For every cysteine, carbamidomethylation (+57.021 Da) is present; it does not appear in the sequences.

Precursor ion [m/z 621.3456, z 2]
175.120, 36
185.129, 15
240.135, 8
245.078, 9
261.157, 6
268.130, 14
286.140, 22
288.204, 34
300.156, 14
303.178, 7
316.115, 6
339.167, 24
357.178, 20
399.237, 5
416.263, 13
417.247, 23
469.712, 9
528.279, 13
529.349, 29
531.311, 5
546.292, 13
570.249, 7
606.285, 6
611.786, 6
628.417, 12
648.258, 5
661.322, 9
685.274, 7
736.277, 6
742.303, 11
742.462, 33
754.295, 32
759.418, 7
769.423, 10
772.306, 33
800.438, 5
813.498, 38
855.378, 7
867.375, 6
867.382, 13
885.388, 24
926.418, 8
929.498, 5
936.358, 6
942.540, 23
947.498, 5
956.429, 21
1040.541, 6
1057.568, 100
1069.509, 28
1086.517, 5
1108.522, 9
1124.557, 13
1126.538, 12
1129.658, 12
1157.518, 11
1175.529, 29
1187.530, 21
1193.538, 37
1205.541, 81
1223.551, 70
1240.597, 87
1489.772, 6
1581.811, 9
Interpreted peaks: {"175.120": "y1+", "185.129": "b2+", "300.156": "b3+", "303.178": "y2+", "316.115": "internal-DEA", "399.237": "y3-NH3+", "416.263": "y3+", "529.349": "y4+", "628.417": "y5+", "742.462": "y6+", "813.498": "y7+", "942.540": "y8+", "1040.541": "y9-NH3+", "1057.568": "y9+"}
Putative peptide: AIDEANVLLQR - high
Molecular formula: C53H92N16O18 | Theoretical neutral mass: 1240.6776 Da | Precursor mass error: -0.7 ppm | Share of listed intensity explained: 28% | Bond coverage: 9 of 10 | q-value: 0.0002 | Stretches of unproven order: A1-I2

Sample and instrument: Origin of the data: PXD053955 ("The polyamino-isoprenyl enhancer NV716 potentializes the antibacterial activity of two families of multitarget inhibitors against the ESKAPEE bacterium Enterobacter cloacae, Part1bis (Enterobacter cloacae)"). The material is from Enterobacter cloacae. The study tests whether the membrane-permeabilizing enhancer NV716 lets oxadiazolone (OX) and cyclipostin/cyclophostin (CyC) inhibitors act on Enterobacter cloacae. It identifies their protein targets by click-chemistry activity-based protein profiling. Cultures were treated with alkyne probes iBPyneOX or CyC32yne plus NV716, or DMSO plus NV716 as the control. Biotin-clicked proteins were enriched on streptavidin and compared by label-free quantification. Sample conditions: strain: ATCC 23355; material: cell lysate; extract: streptavidin enrichment of click-labelled proteins. Enzyme: trypsin. Instrument of acquisition: Q Exactive Plus. Charge deconvolution was applied to those fragments whose charge was readable.